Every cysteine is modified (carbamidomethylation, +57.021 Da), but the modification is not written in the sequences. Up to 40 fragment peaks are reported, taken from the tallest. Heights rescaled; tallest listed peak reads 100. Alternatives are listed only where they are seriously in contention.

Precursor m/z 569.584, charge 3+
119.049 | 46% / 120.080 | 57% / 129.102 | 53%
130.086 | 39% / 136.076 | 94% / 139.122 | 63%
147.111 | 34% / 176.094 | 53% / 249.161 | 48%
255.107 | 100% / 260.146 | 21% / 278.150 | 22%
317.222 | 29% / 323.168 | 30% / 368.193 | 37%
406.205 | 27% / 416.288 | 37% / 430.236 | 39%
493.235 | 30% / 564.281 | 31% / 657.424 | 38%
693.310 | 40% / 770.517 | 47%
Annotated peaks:
- y1 +K, 147.111
- y2 +M, 278.150
- y4 +GA, 406.205
- y5 +S, 493.235
- y6 +A, 564.281
- y7 +E, 693.310
- y1-NH3, 130.086
- immonium Y, 136.076
Potential peptides:
1) DGDTWYYLEASGAMK (0.90)
Share of listed intensity explained: 31%
Order not fixed by the main ion series: D1-L8, G12-A13

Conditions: The sample material stems from Streptococcus pneumoniae TIGR4. The sample: strain: TIGR4; material: purified 70S ribosome; genotype: wild type; extract: in-gel trypsin digest, three gel slices. The digestion used trypsin. The experiment used Q Exactive HF as its mass spectrometer.